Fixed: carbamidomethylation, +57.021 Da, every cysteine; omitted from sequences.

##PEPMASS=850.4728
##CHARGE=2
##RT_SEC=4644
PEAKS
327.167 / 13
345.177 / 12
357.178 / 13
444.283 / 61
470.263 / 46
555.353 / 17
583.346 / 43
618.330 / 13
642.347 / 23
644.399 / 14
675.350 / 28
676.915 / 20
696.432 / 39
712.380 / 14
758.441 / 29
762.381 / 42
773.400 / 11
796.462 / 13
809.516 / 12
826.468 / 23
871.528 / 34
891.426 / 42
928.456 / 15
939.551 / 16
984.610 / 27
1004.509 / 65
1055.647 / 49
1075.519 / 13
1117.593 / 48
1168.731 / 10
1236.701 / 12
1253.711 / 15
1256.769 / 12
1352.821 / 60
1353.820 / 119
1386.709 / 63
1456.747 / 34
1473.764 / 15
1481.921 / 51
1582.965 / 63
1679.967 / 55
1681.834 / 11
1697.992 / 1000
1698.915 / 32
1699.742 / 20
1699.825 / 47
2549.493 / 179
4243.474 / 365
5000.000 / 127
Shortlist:
* ILQDIILESGPMGVSK	0.90
Modified residues: none
Formula: C75H130N18O24S
Monoisotopic mass: 1698.9226 Da
Precursor error: +5.0 ppm
Bonds covered: 8 of 15
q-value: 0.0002
Fragment ions:
618.330,y6+
675.350,y7+
762.381,y8+
891.426,y9+
1004.509,y10+
1117.593,y11+
1473.764,y14+
470.263,b4+
583.346,b5+
696.432,b6+
809.516,b7+
1456.747,y14-NH3+
555.353,a5+

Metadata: Origin (species): Adineta vaga. Conditions of this sample: material: whole animal soluble protein extract. Peptides were produced with trypsin as the protease. The data come from timsTOF Pro.